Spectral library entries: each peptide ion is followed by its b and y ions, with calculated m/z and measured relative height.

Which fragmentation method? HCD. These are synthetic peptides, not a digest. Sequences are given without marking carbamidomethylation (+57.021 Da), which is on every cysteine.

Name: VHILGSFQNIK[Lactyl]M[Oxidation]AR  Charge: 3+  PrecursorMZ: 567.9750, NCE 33
175.119 47 y1
237.135 60 b2
246.156 18 y2
297.157 8 y4 2+
350.219 56 b3
353.699 13 y5 2+
393.191 40 y3
463.303 20 b4
520.324 17 b5
593.308 100 y4
607.356 65 b6
706.392 30 y5
754.425 18 b7
820.435 58 y6
882.483 20 b8
996.526 29 b9
1109.610 6 b10

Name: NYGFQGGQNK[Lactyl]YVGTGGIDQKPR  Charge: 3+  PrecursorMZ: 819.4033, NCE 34
175.119 100 y1
272.172 26 y2
278.114 19 b2
335.135 15 b3
528.325 18 y4
714.831 15 b12 2+
813.458 12 y7
870.479 13 y8
1028.548 33 y10
1127.617 16 y11
1290.680 15 y12
1428.654 14 b12

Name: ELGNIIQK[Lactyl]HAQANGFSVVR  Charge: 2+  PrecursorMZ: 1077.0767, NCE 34
175.119 28 y1
243.134 9 b2
274.187 6 y2
300.155 5 b3
373.256 5 y3
414.198 26 b4
460.288 10 y4
527.282 22 b5
593.310 8 y11 2+
607.356 3 y5
640.366 7 b6
664.378 16 y6
693.368 4 y12 2+
757.397 4 y13 2+
778.421 19 y7
813.939 11 y14 2+
849.458 27 y8
870.481 6 y15 2+
956.013 6 y17 2+
968.541 4 b8
977.516 38 y9
1048.553 82 y10
1105.600 7 b9
1176.637 7 b10
1185.612 100 y11
1375.733 3 b12
1385.728 51 y12
1513.787 52 y13
1626.871 30 y14

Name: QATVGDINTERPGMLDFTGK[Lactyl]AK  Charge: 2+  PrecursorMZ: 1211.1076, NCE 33
147.113 47 y1
218.150 94 y2
418.266 43 y3
475.287 100 y4
576.335 43 y5
723.404 95 y6
838.430 12 y7
951.515 14 y8

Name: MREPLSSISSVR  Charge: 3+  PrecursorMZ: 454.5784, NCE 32
175.119 37 y1
224.629 1 y4 2+
257.626 7 b4 2+
274.187 15 y2
281.171 1 y5 2+
288.149 8 b2
314.168 1 b5 2+
357.684 10 b6 2+
361.219 16 y3
401.200 8 b7 2+
417.191 22 b3
448.251 100 y4
514.244 24 b4
561.336 30 y5
627.328 21 b5
648.367 22 y6
714.360 9 b6
735.400 15 y7
801.392 14 b7

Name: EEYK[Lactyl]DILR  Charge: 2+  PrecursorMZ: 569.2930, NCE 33
175.119 100 y1
259.092 15 b2
288.203 30 y2
358.719 5 y5 2+
401.287 27 y3
440.250 4 y6 2+
516.314 70 y4
716.430 38 y5
879.493 16 y6

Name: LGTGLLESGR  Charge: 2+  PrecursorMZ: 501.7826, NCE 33
171.113 19 b2
175.119 16 y1
232.140 5 y2
272.160 12 b3
281.153 1 y5 2+
319.172 32 y3
329.182 10 b4
337.695 2 y6 2+
442.266 4 b5
448.215 57 y4
561.299 100 y5
674.383 30 y6
731.405 59 y7
832.452 23 y8
889.474 63 y9

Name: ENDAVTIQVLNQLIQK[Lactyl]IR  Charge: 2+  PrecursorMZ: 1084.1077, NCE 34
175.119 43 y1
244.093 9 b2
288.203 19 y2
359.120 31 b3
430.157 30 b4
488.319 26 y3
529.225 11 b5
616.378 41 y4
630.273 6 b6
729.462 27 y5
842.546 24 y6
970.484 2 b9
970.604 25 y7
1084.647 66 y8
1197.731 78 y9
1296.800 49 y10
1424.858 100 y11
1537.942 33 y12
1638.990 65 y13
1738.058 6 y14

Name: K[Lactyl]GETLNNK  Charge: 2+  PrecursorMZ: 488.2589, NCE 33
147.113 57 y1
258.145 3 b2
261.156 12 y2
301.163 4 b5 2+
375.199 1 y3
387.187 100 b3
488.235 9 b4
488.283 5 y4
601.319 9 b5
775.394 4 y7

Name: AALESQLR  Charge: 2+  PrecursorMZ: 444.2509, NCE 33
143.081 59 b2
175.119 22 y1
252.150 1 y4 2+
256.166 1 b3
288.203 13 y2
385.208 1 b4
416.262 15 y3
503.294 92 y4
745.420 100 y6

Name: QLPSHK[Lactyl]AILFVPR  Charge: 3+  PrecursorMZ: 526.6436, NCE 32
175.119 43 y1
242.150 17 b2
272.172 27 y2
316.200 1 y5 2+
339.203 2 b3
371.240 10 y3
382.208 3 b6 2+
417.727 2 b7 2+
474.269 5 b8 2+
518.309 100 y4
563.294 3 b5
576.848 8 y9 2+
620.364 2 y10 2+
631.393 48 y5
653.880 1 b11 2+
668.890 17 y11 2+
744.477 17 y6
815.514 16 y7
834.447 1 b7
947.531 3 b8
1015.630 10 y8
1152.689 1 y9
1239.721 1 y10